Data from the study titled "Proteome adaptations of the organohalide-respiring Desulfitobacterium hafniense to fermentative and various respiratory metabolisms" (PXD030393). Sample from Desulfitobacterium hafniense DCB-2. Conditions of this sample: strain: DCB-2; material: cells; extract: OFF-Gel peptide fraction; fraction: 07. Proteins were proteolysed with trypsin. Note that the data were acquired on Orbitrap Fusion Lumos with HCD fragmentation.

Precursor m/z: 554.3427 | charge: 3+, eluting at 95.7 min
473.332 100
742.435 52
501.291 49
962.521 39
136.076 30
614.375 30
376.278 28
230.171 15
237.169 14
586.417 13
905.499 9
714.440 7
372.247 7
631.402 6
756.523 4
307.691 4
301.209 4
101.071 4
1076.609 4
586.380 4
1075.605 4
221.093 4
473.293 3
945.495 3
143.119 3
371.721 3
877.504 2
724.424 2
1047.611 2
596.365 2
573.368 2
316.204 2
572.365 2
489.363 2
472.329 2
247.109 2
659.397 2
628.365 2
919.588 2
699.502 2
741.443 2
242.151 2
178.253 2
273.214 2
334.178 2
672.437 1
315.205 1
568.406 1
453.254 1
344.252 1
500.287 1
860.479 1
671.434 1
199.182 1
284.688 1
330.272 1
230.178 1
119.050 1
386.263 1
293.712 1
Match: (+229.16)-AAELQYGILPK(+229.16) (secure)
Mods: a TMT 6/10/11-plex tag on the N-terminus and a TMT 6/10/11-plex tag on K11
Mass error: +5.9 ppm
Explained intensity: 90%
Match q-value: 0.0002
Neutral mass: 1660.006 Da
Residues the ladder does not order: none
Peak identities: 101.071 -> imm(Q), 136.076 -> imm(Y), 221.093 -> internal YG, 230.171 -> tag ion, 237.169 -> y2^2+, 242.151 -> internal LQ, 273.214 -> a1, 293.712 -> y3^2+, 301.209 -> b1, 334.178 -> internal YGI, 344.252 -> a2, 372.247 -> b2, 376.278 -> y1, 473.293 -> a3, 473.332 -> y2, 501.291 -> b3, 568.406 -> y3-H2O, 586.380 -> a4, 586.417 -> y3, 596.365 -> b4-H2O, 614.375 -> b4, 699.502 -> y4, 714.440 -> a5, 724.424 -> b5-H2O, 742.435 -> b5, 756.523 -> y5, 877.504 -> a6, 905.499 -> b6, 919.588 -> y6, 945.495 -> b7-NH3, 962.521 -> b7, 1047.611 -> a8, 1075.605 -> b8, 1076.609 -> b8 isotope